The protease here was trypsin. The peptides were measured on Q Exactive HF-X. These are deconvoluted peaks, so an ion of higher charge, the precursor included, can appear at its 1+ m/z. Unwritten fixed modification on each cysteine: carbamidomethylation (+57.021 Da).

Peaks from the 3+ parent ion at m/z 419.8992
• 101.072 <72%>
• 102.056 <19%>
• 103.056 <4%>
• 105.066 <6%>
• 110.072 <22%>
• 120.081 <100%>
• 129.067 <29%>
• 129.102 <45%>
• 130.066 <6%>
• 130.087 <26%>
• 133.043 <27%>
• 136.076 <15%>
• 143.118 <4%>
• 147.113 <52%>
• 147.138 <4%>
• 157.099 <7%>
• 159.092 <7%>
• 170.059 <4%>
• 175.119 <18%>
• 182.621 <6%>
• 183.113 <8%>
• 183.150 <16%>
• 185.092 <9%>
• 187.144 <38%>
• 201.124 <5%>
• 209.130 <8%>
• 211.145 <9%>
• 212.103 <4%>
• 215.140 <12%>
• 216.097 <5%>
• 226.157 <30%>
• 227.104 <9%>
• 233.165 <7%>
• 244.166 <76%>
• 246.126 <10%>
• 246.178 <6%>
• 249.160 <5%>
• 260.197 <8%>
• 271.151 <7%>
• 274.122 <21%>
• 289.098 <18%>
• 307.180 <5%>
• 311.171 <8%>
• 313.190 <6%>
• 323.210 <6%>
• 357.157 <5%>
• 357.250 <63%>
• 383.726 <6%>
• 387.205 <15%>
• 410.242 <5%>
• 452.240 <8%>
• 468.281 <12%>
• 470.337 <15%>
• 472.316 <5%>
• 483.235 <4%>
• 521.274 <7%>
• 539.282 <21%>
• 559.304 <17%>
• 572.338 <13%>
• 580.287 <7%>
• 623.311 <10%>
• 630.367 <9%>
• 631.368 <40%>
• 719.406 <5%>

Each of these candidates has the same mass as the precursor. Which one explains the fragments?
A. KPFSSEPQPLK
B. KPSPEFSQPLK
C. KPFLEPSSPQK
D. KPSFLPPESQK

B, which is KPSPEFSQPLK.

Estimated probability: 0.99
Labelled peaks:
147.113  y1 +K
260.197  y2 +L
357.250  y3 +P
572.338  y5 +SQ
719.406  y6 +F
226.157  b2 +KP
313.190  b3 +S
157.099  b3 2+
410.242  b4 +P
539.282  b5 +E
129.102  y1-H2O
130.087  y1-NH3
468.281  y4-NH3
209.130  b2-NH3
105.066  b2-NH3 2+
521.274  b5-H2O
101.072  immonium Q
102.056  immonium E
120.081  immonium F